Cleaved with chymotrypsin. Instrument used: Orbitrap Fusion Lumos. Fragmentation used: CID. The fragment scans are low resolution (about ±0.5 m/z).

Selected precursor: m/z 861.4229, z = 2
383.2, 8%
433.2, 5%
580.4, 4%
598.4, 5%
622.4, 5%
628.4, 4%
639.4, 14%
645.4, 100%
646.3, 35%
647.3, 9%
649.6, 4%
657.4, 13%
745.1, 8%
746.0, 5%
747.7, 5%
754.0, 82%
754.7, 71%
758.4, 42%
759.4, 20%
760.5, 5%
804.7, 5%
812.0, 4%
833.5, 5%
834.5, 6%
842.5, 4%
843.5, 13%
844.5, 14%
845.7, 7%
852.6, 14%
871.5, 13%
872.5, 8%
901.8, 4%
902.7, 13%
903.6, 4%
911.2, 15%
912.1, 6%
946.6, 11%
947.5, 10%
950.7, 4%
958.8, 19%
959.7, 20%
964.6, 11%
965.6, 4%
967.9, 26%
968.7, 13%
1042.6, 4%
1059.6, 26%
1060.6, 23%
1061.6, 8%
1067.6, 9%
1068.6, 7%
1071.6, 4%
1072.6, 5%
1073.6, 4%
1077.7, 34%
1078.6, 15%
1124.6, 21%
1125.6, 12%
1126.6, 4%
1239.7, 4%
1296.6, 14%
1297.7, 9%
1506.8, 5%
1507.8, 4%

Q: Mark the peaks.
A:
433.2  y3
645.4  y5
758.4  y6
871.5  y7
1067.6  y9
1124.6  y10
1239.7  y11
1296.6  y12
1506.8  y14
754.0  y14++
804.7  y15++
598.4  b6
964.6  b10
1077.7  b11
628.4  y5-NH3
580.4  b6-H2O
833.5  b9-H2O
834.5  b9-NH3
946.6  b10-H2O
1059.6  b11-H2O
852.6  precursor-H2O++
646.3  y5 isotope
759.4  y6 isotope
872.5  y7 isotope
965.6  b10 isotope
1068.6  y9 isotope
1078.6  b11 isotope
1125.6  y10 isotope
1297.7  y12 isotope
1507.8  y14 isotope

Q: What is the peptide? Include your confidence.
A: NTPIGDGPVLLPDNHY, probability 99%

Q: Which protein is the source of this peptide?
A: Green fluorescent protein (GFP, P42212, Aequorea victoria), residues 185 to 200.

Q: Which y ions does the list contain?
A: y3, y5, y6, y7, y9, y10, y11, y12, y14 and y15.